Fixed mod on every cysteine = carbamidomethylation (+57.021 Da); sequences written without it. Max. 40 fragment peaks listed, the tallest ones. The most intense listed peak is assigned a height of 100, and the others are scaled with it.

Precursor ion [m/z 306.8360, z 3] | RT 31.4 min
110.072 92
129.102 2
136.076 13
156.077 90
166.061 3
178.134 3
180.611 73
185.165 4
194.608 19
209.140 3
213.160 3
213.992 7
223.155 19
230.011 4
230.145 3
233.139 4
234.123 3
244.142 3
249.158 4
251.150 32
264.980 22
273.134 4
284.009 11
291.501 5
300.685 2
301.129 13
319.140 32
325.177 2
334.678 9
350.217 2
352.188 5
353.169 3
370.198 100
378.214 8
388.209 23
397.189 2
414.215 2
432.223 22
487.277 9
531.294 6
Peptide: HLHVLYH
Conf.: confident
Monoisotopic mass: 917.4872 Da
Organism: Homo sapiens
Neutral mass: 917.486 Da
Order not shown by the fragments: H1-L2
Annotation: imm H = 110.072 | imm Y = 136.076 | y1 = 156.077 | VL-CO internal = 185.165 | b3 2+ = 194.608 | VL internal = 213.160 | a2 = 223.155 | b2-H2O = 233.139 | b4 2+ = 244.142 | b2 = 251.150 | b5 2+ = 300.685 | y2-H2O = 301.129 | y2 = 319.140 | y5 2+ = 334.678 | LHV internal = 350.217 | b3-H2O = 370.198 | b3 = 388.209 | y3-H2O = 414.215 | y3 = 432.223 | b4 = 487.277 | y4 = 531.294

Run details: Sample origin: Homo sapiens. Fragmentation technique: HCD.